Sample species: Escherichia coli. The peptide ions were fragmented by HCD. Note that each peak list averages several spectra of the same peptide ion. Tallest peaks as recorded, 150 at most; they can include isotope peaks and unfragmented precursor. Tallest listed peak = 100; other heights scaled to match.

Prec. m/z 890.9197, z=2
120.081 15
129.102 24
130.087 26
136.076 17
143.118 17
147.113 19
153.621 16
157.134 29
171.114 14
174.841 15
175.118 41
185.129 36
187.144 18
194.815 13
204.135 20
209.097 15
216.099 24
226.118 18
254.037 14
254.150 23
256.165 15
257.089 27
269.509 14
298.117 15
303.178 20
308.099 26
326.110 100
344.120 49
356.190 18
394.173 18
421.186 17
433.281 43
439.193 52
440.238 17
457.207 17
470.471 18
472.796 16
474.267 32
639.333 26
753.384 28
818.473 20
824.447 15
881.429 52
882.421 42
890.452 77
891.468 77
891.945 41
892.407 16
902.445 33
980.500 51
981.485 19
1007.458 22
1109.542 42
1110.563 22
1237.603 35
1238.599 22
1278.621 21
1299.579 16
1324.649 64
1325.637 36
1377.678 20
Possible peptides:
  [Formyl]-NNSLSQEVQNAQHQR	firm, 99%
Intensity explained: 45% | Source protein: Cell division protein ZapB (zapB, P0AF36) | Position in protein: 36-50 | Order taken from the database: N1-N2, A11-Q12
Fragment annotation:
326.11	b3-H2O
1324.65	y11
881.43	y7
439.19	b4-H2O
980.50	y8
344.12	b3
882.42	parent-NH3²⁺
1109.54	y9
175.12	y1
1325.64	y11 isotope
1237.60	y10
753.38	y6
257.09	b2
639.33	y5
216.10	int. SQ
1110.56	y9 isotope
1238.60	y10 isotope
303.18	y2
440.24	y3
457.21	b4